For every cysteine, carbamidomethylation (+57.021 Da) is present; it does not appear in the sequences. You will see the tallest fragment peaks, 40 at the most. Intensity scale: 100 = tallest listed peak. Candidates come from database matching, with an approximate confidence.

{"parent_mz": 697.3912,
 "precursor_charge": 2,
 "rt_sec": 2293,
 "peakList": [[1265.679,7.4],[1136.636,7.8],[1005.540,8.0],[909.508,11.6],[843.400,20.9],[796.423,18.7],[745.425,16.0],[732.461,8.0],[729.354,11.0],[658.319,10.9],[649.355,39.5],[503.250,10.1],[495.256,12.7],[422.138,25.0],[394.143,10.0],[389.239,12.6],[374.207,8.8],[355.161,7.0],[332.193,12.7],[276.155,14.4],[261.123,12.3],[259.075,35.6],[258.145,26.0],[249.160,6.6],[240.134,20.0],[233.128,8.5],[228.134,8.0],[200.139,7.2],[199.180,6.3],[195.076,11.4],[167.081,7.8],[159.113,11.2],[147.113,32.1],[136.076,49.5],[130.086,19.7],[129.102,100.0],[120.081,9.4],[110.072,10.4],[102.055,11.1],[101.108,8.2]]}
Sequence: KENLLFPYLEK
Match probability: 80%
Next best: KENLIFPYLEK (confidence 20%)
Peak identities under the best match:
m/z 101.108: a1
m/z 102.055: imm. E
m/z 120.081: imm. F
m/z 129.102: y1-H2O
m/z 130.086: y1-NH3
m/z 136.076: imm. Y
m/z 147.113: y1
m/z 200.139: NL-CO internal
m/z 228.134: NL internal
m/z 233.128: PY-CO internal
m/z 240.134: b2-H2O
m/z 258.145: b2
m/z 261.123: PY internal
m/z 276.155: y2
m/z 355.161: b3-NH3
m/z 374.207: PYL internal
m/z 389.239: y3
m/z 503.250: PYLE internal
m/z 649.355: y5
m/z 745.425: b6
m/z 796.423: y6
m/z 909.508: y7
m/z 1005.540: b8
m/z 1136.636: y9
m/z 1265.679: y10

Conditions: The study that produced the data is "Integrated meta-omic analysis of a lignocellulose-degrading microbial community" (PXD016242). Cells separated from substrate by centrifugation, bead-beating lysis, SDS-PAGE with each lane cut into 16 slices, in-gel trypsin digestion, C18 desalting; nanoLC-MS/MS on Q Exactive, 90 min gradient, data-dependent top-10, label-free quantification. The sample: organism: SEM1b microbial consortium (Ruminiclostridium thermocellum, Coprothermobacter proteolyticus, Methanothermobacter thermautotrophicus and others); material: cells from culture; medium: spruce cellulose medium; time: 23 h. Enzyme: trypsin. Instrument = Q Exactive; fragmentation = HCD.